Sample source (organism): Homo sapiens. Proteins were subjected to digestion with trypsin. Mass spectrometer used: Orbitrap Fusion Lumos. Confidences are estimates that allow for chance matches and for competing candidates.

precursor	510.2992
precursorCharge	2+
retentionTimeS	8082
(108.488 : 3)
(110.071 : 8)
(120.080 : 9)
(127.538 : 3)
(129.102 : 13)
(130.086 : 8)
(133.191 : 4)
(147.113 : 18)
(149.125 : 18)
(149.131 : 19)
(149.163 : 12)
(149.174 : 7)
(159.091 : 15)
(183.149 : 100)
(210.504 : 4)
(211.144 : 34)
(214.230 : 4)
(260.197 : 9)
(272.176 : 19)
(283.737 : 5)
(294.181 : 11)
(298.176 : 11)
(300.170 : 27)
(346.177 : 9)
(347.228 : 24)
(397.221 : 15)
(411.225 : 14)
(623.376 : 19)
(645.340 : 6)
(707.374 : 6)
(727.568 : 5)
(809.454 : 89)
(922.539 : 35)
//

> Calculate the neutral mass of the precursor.
Subtract 1.00728 from the m/z and multiply the result by 2: 1018.584 Da.

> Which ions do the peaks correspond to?
147.113 -> y(1) +K | 260.197 -> y(2) +L | 347.228 -> y(3) +S | 623.376 -> y(5) +IY | 809.454 -> y(6) +W | 922.539 -> y(7) +L | 211.144 -> b(2) +PL | 397.221 -> b(3) +W | 129.102 -> y(1)-H2O | 130.086 -> y(1)-NH3 | 183.149 -> a(2) | 272.176 -> int(LW-CO) | 300.170 -> int(LW) | 159.091 -> immonium W

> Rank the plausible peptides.
PLWIYSLK (confidence 0.99)

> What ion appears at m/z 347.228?
The annotation at m/z 347.228 is y(3), which stands for the last 3 residues (SLK), charge 1+.